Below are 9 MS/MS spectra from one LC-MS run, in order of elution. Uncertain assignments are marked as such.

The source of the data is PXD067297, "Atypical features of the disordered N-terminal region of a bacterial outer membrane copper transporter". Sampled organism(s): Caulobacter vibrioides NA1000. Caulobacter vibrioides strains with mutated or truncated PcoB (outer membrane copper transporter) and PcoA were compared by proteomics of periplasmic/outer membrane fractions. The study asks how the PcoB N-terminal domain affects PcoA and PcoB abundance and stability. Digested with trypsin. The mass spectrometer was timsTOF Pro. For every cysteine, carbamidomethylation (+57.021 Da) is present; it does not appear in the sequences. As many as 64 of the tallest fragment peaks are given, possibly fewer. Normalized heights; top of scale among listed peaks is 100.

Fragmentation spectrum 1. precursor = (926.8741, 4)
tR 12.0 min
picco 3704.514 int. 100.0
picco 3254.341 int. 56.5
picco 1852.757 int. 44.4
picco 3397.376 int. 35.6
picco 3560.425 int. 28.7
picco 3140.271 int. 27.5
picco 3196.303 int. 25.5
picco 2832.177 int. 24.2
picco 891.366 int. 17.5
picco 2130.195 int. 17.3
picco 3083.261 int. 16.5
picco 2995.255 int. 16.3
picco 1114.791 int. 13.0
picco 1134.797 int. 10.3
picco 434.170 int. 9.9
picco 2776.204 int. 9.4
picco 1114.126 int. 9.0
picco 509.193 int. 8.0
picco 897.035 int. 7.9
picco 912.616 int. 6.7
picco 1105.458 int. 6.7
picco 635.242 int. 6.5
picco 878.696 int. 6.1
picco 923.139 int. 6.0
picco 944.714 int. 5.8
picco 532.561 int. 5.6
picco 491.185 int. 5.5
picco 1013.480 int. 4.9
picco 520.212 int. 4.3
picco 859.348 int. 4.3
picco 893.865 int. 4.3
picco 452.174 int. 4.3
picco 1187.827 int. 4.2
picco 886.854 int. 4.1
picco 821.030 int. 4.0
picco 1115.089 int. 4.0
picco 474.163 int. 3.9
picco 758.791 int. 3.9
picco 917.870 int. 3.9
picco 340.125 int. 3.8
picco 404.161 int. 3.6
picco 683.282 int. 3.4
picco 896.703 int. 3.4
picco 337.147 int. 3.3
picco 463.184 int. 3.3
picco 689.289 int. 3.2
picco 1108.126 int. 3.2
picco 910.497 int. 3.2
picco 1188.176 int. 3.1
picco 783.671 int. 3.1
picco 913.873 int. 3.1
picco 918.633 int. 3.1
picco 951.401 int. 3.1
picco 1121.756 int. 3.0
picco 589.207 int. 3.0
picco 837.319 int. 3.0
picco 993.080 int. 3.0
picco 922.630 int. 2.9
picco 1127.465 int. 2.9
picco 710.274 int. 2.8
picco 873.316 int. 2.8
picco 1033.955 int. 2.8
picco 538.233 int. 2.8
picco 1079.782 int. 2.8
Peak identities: no ion series assigned
Candidate: unassigned

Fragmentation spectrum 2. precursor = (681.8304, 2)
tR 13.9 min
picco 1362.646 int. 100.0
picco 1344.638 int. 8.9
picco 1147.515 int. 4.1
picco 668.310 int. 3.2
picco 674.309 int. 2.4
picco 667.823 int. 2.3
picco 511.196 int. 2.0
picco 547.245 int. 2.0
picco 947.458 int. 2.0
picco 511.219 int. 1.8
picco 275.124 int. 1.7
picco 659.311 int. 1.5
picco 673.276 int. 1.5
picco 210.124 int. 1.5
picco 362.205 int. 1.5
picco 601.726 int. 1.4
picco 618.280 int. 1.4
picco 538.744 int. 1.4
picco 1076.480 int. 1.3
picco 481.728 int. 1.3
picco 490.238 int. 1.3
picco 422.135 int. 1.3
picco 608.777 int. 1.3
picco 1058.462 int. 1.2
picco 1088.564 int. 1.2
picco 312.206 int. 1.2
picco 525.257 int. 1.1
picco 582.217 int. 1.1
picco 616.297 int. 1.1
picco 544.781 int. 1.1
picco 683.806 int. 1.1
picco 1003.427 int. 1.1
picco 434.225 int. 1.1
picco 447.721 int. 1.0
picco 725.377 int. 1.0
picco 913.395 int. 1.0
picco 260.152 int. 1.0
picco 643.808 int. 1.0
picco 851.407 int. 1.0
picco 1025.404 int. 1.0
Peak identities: no ion series assigned
Candidate: no peptide assigned

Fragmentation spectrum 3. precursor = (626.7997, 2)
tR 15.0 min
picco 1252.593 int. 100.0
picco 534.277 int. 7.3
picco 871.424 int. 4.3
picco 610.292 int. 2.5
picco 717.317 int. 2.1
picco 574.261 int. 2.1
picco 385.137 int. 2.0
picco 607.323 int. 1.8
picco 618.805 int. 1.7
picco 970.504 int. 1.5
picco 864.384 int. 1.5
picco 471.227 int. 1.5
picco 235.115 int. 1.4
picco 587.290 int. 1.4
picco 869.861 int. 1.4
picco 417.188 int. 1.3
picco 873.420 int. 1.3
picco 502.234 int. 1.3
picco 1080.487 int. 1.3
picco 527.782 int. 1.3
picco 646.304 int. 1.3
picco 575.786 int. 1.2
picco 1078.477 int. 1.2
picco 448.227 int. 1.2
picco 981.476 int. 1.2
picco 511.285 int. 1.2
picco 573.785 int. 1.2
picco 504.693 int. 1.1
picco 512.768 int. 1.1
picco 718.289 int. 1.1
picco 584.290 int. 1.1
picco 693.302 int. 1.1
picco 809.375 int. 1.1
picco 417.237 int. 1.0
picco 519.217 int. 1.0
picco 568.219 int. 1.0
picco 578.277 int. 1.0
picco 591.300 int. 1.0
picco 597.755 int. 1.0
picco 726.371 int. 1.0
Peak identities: y5 at 607.323 | y7 at 809.375 | b7 at 717.317 | b8 at 864.384 | b10 at 1078.477 | precursor at 1252.593
Candidate: SRAESDAFVDR - 80%; alternatively none of these - 20%

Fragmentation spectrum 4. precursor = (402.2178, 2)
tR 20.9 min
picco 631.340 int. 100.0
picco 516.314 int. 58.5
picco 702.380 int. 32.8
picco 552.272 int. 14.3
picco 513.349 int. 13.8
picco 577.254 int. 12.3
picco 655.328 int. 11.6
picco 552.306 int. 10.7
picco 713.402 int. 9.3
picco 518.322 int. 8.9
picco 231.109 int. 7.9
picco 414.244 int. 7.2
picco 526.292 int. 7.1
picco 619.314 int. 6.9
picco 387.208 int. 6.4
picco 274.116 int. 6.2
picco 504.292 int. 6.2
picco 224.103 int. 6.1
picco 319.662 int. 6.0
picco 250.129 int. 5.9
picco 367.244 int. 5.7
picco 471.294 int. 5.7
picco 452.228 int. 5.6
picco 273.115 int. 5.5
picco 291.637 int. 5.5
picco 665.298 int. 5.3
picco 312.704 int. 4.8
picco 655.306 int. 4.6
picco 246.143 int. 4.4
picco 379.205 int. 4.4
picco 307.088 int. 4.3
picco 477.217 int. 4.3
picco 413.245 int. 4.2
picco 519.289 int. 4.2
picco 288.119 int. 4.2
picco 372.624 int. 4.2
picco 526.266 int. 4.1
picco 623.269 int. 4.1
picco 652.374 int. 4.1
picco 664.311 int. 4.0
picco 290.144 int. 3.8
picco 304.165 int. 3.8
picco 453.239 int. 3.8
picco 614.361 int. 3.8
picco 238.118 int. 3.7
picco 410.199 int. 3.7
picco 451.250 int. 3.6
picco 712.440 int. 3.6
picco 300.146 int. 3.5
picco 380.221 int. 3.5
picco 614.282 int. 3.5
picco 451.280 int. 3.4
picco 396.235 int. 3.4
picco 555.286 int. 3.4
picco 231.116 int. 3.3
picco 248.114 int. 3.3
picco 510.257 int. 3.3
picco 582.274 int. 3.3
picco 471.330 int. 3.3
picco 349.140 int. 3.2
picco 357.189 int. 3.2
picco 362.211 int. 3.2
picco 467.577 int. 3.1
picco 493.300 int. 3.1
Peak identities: y2 at 290.144 | y4 at 516.314 | y5 at 631.340 | y6 at 702.380 | b3 at 288.119 | y2-NH3 at 273.115
Candidate: TADILDR - 25%; alternatively TADLLDR - 25%; alternatively none of these - 50%
Mass alone cannot separate the I and L versions.

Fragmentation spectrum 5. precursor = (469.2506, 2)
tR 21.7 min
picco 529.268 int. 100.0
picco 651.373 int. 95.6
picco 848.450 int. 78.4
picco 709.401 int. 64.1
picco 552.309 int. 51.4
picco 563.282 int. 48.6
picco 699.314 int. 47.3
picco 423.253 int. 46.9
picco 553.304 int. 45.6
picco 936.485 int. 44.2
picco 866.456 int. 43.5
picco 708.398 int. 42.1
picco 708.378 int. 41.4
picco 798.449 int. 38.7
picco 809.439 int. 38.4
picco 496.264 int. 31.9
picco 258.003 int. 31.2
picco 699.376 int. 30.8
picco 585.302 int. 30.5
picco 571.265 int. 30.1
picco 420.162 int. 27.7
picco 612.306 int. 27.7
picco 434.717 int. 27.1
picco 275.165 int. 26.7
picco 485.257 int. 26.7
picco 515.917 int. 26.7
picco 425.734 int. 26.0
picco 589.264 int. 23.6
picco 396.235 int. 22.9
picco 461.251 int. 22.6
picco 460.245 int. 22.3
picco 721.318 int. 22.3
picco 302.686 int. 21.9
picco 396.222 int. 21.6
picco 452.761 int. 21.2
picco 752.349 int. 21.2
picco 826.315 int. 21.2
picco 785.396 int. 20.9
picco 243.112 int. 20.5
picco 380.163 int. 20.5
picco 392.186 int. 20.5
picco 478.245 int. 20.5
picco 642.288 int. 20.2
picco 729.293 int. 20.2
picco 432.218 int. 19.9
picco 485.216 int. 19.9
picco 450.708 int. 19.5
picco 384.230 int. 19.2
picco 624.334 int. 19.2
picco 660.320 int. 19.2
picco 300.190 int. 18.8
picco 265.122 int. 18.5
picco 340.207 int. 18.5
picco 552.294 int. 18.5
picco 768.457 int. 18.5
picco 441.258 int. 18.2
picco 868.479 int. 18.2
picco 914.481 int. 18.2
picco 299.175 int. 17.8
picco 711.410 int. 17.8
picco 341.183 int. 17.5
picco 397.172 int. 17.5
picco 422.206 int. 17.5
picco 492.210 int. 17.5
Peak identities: y3 at 423.253 | y4 at 552.309 | y5 at 651.373 | y6 at 708.398 | y7 at 809.439 | y8 at 866.456 | y7-H2O^2+ at 396.222 | y8-H2O at 848.450 | precursor-H2O^2+ at 460.245
Candidate: AGTGVEYLK - 95%

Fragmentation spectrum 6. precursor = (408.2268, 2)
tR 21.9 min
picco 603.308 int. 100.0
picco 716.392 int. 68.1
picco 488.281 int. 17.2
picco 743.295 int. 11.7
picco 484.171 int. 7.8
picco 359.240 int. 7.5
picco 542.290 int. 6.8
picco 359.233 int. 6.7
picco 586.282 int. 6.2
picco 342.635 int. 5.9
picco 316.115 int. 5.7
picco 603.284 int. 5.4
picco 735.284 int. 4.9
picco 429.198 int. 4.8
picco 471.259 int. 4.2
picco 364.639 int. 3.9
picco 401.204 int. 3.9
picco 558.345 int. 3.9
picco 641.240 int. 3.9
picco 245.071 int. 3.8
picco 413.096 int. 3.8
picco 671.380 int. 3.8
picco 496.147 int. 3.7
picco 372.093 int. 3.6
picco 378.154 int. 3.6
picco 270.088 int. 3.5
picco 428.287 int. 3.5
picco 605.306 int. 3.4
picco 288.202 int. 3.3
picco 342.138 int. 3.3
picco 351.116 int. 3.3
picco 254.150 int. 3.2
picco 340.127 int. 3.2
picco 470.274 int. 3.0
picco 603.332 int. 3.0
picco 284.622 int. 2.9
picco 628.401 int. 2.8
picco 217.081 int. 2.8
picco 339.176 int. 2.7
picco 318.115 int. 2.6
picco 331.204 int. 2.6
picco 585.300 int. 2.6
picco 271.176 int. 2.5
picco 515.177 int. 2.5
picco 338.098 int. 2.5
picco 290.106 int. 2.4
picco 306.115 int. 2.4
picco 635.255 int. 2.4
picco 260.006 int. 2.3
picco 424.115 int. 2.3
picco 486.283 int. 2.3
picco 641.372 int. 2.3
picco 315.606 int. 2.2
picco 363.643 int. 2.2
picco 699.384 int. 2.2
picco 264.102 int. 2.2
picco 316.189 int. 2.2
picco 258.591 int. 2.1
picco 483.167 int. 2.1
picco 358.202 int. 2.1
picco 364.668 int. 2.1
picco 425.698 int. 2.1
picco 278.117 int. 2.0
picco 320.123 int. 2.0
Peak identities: no ion series assigned
Candidate: none found

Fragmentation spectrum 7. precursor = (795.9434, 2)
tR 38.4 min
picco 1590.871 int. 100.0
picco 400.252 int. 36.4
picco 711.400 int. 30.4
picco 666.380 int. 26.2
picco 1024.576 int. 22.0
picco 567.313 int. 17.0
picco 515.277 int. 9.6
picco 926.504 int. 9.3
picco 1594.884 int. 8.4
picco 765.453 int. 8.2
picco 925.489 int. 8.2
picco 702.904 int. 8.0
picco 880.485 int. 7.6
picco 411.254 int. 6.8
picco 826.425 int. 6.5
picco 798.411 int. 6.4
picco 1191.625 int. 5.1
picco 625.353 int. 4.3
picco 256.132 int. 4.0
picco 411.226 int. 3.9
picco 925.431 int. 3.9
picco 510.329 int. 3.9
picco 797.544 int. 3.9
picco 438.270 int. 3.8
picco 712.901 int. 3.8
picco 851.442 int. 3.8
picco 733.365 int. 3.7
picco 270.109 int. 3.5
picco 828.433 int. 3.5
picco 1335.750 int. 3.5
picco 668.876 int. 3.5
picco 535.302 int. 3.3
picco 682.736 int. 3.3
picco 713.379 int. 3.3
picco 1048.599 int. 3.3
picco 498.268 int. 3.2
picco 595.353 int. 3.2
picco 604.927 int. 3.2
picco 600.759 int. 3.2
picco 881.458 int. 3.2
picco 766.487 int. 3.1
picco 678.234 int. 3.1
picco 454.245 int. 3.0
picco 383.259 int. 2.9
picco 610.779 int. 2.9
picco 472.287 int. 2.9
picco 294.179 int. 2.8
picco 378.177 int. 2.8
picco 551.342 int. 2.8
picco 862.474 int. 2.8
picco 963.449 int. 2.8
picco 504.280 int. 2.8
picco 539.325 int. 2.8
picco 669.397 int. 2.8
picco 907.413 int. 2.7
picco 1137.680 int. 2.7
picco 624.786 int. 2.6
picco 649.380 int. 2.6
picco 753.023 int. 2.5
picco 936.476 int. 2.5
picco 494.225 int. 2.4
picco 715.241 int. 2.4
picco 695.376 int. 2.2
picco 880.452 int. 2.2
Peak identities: no ion series assigned
Candidate: unassigned

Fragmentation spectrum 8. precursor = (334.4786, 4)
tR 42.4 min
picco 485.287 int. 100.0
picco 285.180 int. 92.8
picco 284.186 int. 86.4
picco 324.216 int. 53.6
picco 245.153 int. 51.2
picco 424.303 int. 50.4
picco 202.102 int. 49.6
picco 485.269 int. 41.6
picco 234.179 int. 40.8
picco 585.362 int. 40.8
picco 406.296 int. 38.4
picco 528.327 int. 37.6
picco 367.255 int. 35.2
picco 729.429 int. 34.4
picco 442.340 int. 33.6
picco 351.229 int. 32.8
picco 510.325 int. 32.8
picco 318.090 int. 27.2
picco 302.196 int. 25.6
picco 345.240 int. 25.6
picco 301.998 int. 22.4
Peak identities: no ion series assigned
Candidate: no reliable match

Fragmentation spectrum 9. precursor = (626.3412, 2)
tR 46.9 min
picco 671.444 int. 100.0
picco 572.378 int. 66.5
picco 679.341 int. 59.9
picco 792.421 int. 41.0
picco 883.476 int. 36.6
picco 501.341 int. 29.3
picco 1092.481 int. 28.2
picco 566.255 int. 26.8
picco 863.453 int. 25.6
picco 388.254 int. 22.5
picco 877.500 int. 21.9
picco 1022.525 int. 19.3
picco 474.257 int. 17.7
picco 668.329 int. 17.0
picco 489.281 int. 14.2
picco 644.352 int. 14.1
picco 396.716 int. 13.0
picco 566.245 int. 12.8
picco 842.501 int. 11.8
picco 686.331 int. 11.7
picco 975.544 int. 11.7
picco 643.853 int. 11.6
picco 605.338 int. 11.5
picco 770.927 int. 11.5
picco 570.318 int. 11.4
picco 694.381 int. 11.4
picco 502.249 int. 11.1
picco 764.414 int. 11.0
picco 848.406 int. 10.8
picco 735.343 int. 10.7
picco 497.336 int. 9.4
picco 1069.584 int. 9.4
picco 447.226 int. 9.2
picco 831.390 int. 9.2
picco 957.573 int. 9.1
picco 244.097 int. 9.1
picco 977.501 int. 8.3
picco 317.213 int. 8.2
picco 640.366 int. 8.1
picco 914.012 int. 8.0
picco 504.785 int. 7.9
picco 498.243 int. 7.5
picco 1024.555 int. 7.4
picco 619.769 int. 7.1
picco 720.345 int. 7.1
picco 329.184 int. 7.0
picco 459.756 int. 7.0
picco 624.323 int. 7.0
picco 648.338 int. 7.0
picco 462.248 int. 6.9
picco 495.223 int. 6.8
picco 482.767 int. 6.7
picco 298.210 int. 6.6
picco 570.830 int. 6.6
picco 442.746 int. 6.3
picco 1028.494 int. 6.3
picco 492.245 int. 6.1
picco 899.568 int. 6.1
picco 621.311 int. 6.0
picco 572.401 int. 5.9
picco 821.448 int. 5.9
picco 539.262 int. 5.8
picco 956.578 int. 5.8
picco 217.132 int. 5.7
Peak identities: no ion series assigned
Candidate: none found
Several fragments fit a peptide of similar m/z: EDIKEAYAGDIVALAGLK, 3+, precursor 626.00. Ions: y4 at 388.254 | y5 at 501.341 | y6 at 572.378 | y7 at 671.444 | b6 at 686.331 | y10 at 956.578 | b10 at 1092.481